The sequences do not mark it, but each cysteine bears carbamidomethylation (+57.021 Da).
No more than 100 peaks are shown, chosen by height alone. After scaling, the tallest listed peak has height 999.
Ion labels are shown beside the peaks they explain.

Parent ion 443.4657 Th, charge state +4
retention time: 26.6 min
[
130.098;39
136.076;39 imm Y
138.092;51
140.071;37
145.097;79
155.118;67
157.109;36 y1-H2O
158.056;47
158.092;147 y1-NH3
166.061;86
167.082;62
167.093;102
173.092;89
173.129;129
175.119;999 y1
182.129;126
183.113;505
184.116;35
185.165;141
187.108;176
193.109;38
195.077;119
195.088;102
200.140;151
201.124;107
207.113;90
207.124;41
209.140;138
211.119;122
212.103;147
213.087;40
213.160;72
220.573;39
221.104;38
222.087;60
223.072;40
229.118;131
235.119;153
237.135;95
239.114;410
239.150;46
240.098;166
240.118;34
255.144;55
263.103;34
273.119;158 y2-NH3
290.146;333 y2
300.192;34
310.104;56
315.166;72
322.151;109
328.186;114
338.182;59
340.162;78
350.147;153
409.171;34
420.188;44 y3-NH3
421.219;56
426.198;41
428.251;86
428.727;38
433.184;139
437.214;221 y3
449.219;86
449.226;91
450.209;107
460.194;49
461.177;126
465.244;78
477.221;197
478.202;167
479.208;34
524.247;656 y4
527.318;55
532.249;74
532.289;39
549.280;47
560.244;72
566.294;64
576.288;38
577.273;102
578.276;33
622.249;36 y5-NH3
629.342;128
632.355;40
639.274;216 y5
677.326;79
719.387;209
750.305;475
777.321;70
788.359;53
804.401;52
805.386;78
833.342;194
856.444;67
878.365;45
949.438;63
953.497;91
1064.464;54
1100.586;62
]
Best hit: APVPTGEVYFADSFDR (90%)
Modified residues: none
Molecular formula: C81H115N19O26
Precursor error: +4.3 ppm
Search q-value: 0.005
Observed mass: 1769.834 Da

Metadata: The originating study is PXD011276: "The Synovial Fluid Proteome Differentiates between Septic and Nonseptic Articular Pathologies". Sample from Equus caballus. Sample conditions: material: synovial fluid; health: osteochondrosis; extract: ProteoMiner low-abundance protein enrichment, on-bead tryptic digest. Digestion of the proteins employed trypsin. Data were collected on Q Exactive.